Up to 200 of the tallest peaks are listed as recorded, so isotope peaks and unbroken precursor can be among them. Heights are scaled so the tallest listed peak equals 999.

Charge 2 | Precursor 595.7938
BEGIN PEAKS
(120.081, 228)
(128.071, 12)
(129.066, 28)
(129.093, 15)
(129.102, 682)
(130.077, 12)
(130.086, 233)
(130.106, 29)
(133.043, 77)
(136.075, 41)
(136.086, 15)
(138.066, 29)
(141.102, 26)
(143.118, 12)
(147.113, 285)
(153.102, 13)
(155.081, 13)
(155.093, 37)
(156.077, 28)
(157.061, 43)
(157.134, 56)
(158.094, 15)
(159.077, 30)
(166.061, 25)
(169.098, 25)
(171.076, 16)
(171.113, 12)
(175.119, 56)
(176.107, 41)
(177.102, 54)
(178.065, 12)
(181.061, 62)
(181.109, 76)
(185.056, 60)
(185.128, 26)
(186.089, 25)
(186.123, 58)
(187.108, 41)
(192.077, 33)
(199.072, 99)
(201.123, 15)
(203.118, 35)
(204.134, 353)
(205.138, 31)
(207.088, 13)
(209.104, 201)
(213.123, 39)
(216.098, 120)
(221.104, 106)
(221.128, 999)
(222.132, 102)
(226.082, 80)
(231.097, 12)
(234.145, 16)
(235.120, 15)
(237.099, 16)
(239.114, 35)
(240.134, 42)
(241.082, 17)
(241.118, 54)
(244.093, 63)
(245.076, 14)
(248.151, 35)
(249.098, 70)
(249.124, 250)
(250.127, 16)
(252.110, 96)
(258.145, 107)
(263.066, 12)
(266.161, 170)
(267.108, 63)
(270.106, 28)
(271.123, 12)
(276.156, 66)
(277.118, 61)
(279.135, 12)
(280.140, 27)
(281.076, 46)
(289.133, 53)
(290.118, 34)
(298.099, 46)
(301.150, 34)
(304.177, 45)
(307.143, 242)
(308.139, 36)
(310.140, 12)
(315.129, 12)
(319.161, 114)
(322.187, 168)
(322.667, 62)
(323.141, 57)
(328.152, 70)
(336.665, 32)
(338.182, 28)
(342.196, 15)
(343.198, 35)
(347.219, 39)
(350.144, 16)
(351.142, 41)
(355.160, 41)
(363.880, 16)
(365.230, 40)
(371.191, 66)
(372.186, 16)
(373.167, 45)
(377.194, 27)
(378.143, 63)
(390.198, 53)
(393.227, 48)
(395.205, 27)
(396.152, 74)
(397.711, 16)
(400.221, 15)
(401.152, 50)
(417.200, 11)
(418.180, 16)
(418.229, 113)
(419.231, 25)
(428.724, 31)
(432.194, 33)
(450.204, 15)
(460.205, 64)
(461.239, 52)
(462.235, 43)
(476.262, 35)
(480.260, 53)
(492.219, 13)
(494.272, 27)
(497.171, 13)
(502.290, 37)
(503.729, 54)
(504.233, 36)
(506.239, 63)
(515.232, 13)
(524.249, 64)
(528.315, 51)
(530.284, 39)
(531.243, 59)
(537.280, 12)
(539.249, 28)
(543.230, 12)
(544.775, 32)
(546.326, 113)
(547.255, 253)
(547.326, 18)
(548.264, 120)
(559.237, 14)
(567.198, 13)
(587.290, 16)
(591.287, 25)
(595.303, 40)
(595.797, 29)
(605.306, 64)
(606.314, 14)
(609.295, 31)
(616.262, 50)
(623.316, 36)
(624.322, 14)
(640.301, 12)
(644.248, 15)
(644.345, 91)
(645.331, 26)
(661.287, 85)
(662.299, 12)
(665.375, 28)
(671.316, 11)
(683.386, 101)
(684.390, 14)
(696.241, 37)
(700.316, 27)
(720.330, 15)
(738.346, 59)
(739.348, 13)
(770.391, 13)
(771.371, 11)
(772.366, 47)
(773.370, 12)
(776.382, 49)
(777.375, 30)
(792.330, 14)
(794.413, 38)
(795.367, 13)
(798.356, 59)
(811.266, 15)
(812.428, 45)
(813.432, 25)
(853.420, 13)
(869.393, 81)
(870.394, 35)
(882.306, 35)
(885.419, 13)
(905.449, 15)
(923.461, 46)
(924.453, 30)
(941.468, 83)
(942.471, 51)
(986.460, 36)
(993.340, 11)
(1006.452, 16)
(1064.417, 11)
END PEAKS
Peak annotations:
129.102	y1-H2O
147.113	y1
547.255	y4
307.143	y2
130.086	y1-NH3
322.187	b3
869.393	y7
133.043	imm C(cam)
371.191	b7++
460.205	HAHN internal
322.667	b6++
798.356	y6
157.134	a2
503.729	y8++
289.133	y2-H2O
401.152	PE[Methyl]C[Carbamidomethyl] internal
393.227	b4
304.177	b3-H2O
355.160	NPE[Methyl] internal
365.230	a4
530.284	b5
502.290	a5
504.233	y8++ 13C
870.394	y7 13C
290.118	y2-NH3
432.194	y3-H2O
130.106	y1-H2O 13C
539.249	y9++
280.140	AHA internal
185.128	b2
1006.452	y8
450.204	y3
492.219	HNPE[Methyl] internal
417.200	AHAH internal
Hits:
#1 IAHAHNPE[Methyl]C[Carbamidomethyl]K (very likely)
Mass error: +5.7 ppm | Share of listed intensity explained: 27% | Bonds covered: 9 of 9 | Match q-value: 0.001 | Protein match: L-methionine gamma-lyase (megL, Q73KL7) | Location: 175-184 | Taxon: Treponema denticola

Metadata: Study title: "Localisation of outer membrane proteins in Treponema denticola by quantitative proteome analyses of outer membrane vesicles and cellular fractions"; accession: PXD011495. Organism(s): Treponema denticola ATCC 35405. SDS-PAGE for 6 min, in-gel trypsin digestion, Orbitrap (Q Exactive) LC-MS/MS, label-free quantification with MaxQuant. The peptides result from digestion with trypsin. Fragmentation by HCD; spectra measured on Q Exactive.